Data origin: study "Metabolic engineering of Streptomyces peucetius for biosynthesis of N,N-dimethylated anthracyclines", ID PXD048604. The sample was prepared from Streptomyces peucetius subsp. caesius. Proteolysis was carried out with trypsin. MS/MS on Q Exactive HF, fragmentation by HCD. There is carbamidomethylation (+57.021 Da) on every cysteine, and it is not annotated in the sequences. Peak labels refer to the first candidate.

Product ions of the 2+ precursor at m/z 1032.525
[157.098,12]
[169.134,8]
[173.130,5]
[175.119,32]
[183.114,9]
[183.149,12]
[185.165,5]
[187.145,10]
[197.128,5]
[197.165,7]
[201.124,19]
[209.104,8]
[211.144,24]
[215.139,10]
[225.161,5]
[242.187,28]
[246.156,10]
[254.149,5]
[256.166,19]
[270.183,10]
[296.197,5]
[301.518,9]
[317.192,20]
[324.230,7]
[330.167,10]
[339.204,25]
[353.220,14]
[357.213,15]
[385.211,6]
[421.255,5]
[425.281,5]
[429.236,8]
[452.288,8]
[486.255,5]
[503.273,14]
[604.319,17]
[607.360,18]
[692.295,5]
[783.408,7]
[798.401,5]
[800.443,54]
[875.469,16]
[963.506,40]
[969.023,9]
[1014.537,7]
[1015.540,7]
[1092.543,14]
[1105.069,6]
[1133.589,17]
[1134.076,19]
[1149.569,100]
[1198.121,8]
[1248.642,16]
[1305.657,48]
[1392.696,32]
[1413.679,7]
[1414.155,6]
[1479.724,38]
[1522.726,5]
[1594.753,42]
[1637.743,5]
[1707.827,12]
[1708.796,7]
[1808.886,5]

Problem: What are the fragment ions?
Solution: 175.12 is y(1) +R, 246.16 is y(2) +A, 317.19 is y(3) +A, 503.27 is y(4) +W, 604.32 is y(5) +T, 800.44 is y(7) +PV, 963.51 is y(8) +Y, 1092.54 is y(9) +E, 1149.57 is y(10) +G, 1248.64 is y(11) +V, 1305.66 is y(12) +G, 1392.70 is y(13) +S, 1479.72 is y(14) +S, 1594.75 is y(15) +D, 1707.83 is y(16) +L, 1808.89 is y(17) +T, 157.10 is b(2) +GV, 256.17 is b(3) +V, 357.21 is b(4) +T, 783.41 is y(7)-NH3, 339.20 is b(4)-H2O, 452.29 is b(5)-H2O, 798.40 is b(9)-H2O, 169.13 is internal PV-CO, 173.13 is internal VT-CO, 183.11 is internal VT-H2O, 187.15 is internal TL-CO, 197.13 is internal PV, 201.12 is internal VT, 215.14 is internal TL, 330.17 is internal TLD, 429.24 is internal VTLD

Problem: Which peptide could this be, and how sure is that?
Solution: GVVTLDSSGVGEYPVTWAAR
Probability correct: 99%

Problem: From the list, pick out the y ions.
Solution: y1, y2, y3, y4, y5, y7, y8, y9, y10, y11, y12, y13, y14, y15, y16 and y17.

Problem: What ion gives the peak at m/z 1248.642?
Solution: m/z 1248.642 is due to y(11), that is, the last 11 residues (VGEYPVTWAAR), charge 1+.

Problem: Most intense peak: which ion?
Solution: Peak at m/z 1149.569, assigned y(10): the last 10 residues (GEYPVTWAAR), charge 1+.